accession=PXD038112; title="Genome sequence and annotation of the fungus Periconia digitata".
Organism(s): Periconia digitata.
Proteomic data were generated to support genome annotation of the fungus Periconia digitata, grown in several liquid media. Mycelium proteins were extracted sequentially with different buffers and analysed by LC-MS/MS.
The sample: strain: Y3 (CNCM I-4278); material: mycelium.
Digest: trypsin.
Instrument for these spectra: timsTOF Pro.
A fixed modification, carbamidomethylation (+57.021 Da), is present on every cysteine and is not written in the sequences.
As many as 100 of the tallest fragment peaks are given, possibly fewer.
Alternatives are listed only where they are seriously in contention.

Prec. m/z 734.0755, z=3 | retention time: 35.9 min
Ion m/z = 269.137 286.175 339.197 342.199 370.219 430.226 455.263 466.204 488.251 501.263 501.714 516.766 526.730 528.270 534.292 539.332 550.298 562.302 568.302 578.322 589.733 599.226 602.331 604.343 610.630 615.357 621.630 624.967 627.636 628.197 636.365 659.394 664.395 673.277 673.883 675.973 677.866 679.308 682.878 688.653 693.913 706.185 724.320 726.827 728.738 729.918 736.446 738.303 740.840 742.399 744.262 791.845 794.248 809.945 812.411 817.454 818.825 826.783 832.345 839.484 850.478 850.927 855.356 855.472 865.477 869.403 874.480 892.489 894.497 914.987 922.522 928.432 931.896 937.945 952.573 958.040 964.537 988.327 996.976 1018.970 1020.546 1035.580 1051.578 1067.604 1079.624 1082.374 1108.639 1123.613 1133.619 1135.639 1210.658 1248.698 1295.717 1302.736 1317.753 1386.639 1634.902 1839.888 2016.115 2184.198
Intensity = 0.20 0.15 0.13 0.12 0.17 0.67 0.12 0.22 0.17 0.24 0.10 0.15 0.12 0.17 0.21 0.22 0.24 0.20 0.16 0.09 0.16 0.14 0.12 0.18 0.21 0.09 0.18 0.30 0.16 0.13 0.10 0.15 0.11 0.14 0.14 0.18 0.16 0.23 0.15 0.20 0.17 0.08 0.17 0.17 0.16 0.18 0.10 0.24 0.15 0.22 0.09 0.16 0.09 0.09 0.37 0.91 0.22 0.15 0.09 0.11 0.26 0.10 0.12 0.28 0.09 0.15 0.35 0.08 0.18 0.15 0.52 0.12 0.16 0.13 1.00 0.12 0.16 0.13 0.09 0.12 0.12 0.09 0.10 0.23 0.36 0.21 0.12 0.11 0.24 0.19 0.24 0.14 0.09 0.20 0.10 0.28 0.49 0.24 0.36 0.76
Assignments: 286.175 b3+; 339.197 b4-H2O+; 430.226 y4+; 501.263 y5+; 562.302 y11++; 664.395 b7+; 673.883 y14-H2O++; 682.878 y14++; 742.399 y7+; 817.454 y17++; 865.477 y18-NH3++; 922.522 y19++; 958.040 y20++; 964.537 b11+; 1123.613 y11+; 1248.698 b14+
Ranked matches:
  VSVAPIPATAGLGNPIQLAPGEK: very high
PTMs: none | Calculated mass: 2199.2263 Da | Intensity explained: 20% | Cleavages seen: 11 of 22 | Source protein: AMP-activated protein kinase glycogen-binding domain-containing protein (PDIGIT_LOCUS15635, A0A9W4USU9) | Position in protein: 321-343 | Taxon: Periconia digitata | Measured neutral mass: 2199.205 Da | Stretches of unproven order: V1-V3, P5-I6, A8-T9, A10-G11, G13-N14, P15-I16, Q17-L18, P20-K23